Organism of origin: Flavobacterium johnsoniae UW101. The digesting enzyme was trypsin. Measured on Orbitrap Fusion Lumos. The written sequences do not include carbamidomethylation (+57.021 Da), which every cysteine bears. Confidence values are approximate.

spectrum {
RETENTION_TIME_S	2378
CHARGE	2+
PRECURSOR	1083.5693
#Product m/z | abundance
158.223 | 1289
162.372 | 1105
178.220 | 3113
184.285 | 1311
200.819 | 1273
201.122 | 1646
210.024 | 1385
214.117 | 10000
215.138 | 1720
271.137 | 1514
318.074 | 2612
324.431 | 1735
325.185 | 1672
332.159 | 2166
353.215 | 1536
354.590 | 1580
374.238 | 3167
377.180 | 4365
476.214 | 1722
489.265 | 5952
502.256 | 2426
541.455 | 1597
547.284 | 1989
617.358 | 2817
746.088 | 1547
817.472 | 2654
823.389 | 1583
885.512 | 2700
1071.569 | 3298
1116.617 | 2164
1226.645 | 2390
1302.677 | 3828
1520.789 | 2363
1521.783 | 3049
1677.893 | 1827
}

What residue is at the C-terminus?
Lysine [K].

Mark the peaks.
{"374.238": "y4", "489.265": "y5", "617.358": "y6", "817.472": "y8", "1116.617": "y11", "1302.677": "y13", "1520.789": "y15", "214.117": "b2", "377.180": "b3", "547.284": "b5", "201.122": "int. IS", "1521.783": "y15 isotope"}

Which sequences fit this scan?
VNYLGVAFADEGISLKN[+0.9840]GGIK
Reliability: 98%
Other possibilities: none in contention

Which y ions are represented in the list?
y4, y5, y6, y8, y11, y13 and y15.

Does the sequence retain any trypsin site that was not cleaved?
The chain stayed uncut after K16, which makes 1.

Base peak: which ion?
The ion at m/z 214.117 is b2, corresponding to the first 2 residues (VN), charge 1+.